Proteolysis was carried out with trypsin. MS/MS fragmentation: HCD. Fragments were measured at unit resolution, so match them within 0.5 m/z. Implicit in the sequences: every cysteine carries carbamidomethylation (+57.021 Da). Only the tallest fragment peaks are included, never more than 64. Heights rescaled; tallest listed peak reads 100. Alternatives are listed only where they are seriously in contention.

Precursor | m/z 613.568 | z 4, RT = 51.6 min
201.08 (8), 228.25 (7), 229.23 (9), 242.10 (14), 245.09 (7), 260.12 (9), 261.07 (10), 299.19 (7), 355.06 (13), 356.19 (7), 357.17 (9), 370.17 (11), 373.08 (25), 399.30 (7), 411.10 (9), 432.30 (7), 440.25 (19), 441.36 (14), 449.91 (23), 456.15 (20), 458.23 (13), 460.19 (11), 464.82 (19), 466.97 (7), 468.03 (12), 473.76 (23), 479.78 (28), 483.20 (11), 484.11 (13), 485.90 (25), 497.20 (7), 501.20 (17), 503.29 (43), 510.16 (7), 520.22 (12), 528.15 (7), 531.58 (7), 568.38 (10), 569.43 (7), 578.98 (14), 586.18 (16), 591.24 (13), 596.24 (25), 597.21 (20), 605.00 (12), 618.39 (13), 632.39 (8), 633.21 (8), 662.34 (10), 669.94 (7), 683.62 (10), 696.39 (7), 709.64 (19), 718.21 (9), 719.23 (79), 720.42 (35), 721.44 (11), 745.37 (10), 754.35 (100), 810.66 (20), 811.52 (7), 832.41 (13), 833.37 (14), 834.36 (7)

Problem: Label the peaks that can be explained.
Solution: 260.12 = y2 | 373.08 = y3 | 503.29 = b14+++ or y4-NH3 | 510.16 = b5 | 520.22 = y4 | 591.24 = y5 | 632.39 = b11++ | 662.34 = y6 | 669.94 = b6 | 718.21 = b13++ | 719.23 = y7 | 720.42 = y7 isotope | 832.41 = y8

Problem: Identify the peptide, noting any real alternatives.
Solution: GIMHACGHDFHTAALLGAAFLLK (confidence 0.99)

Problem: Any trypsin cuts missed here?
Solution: Zero missed sites.